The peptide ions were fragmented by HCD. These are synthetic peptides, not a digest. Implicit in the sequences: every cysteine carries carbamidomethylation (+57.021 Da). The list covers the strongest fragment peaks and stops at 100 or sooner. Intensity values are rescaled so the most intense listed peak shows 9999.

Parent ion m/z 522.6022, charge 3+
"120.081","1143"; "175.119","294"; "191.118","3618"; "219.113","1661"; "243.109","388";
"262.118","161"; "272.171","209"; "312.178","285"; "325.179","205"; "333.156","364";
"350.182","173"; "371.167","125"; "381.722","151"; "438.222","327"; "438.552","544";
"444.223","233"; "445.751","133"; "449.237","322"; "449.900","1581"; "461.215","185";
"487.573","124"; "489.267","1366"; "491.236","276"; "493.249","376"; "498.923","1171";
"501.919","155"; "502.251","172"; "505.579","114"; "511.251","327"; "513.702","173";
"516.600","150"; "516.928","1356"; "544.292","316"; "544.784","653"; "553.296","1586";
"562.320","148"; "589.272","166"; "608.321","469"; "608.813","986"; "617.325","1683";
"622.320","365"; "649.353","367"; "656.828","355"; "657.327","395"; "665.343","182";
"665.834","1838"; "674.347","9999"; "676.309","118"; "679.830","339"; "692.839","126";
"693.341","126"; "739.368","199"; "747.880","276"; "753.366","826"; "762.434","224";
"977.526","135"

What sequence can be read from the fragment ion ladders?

For precursor m/z 522.6022 and charge 3+: neutral mass 1564.785 Da.

Beginning at water plus a proton (19.018), read the y ions from the C-terminus:
y1 175.119: +156.101 = R
y2 312.178: +137.059 = H
y3 449.237: +137.059 = H
y4 562.320: +113.083 = L/I
y5 649.353: +87.033 = S
y6 762.434: +113.081 = L/I
y8 977.526: +215.092 = maybe N + T, or Q + S; order not shown
Delta (MH+ - last y): 588.27 = an unassigned stretch

b series, read from the N-terminus, starting from a proton (1.007):
b2 219.113: +218.106 = maybe A + F; order not shown
b3 333.156: +114.043 = N
b4 461.215: +128.059 = Q
b5 589.272: +128.057 = Q
b6 676.309: +87.037 = S

Between the cleavages of b 676.309 and y 762.434, by the precursor mass: 128.06 = Q

Result: [218.106]NQQSQLSLHHR, incomplete where a mass is shown. L = Leu or Ile.

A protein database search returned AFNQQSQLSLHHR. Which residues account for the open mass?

AF accounts for the 218.106 gap (calc. 218.106).
The whole peptide comes to 1564.786 Da, against 1564.785 measured.

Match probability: 99%
Interpreted peaks: 120.081 = Imm-F, 175.119 = y1+, 191.118 = a2+, 219.113 = b2+, 243.109 = int. NQ, 262.118 = int. FN, 312.178 = y2+, 325.179 = y5++, 333.156 = b3+, 371.167 = int. NQQ, 381.722 = y6++, 445.751 = y7++, 449.237 = y3+, 449.900 = y11+++, 461.215 = b4+, 489.267 = y8++, 498.923 = y12+++, 516.600 = precursor-H2O+++, 516.928 = precursor-NH3+++, 544.292 = y9-H2O++, 544.784 = y9-NH3++, 553.296 = y9++, 562.320 = y4+, 589.272 = b5+, 608.321 = y10-H2O++, 608.813 = y10-NH3++, 617.325 = y10++, 649.353 = y5+, 665.343 = y11-H2O++, 665.834 = y11-NH3++, 674.347 = y11++, 676.309 = b6+, 739.368 = y12-NH3++, 747.880 = y12++, 762.434 = y6+, 977.526 = y8+